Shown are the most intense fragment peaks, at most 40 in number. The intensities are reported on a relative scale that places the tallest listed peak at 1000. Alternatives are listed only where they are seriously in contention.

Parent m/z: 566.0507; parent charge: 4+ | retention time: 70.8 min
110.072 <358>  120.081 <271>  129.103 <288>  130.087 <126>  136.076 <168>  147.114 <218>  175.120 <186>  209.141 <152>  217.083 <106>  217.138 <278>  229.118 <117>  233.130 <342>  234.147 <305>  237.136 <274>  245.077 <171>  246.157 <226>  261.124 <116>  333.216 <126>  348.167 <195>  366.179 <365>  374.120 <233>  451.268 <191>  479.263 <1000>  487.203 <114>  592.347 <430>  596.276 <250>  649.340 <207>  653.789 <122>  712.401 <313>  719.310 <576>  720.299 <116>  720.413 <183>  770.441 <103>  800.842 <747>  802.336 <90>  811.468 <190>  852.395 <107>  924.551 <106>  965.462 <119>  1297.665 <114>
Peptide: HVEIIQMIDEELVHEIVSK - near certain
Mods: none
Precursor error: -1.6 ppm
Share of listed intensity explained: 61%
Bond coverage: 12 of 18
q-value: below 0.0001
Measured neutral mass: 2260.174 Da
Stretches of unproven order: H1-V2, M7-I8, D9-E11, H14-I16
Marked peaks: 479.26 [b4], 592.35 [b5], 366.18 [b3], 110.07 [Imm-H], 712.40 [y6], 234.15 [y2], 129.10 [y1-H2O], 237.14 [b2], 374.12 [internal-DEE], 147.11 [y1], 649.34 [y11++], 348.17 [b3-H2O], 451.27 [a4], 811.47 [y7], 720.41 [b6], 245.08 [internal-DE], 209.14 [a2], 333.22 [y3], 130.09 [y1-NH3], 229.12 [internal-VE], 487.20 [internal-IDEE], 1297.67 [y11], 924.55 [y8], 217.08 [internal-DE-CO]

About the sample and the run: The enzyme used for digestion was trypsin. Precursor fragmentation: HCD.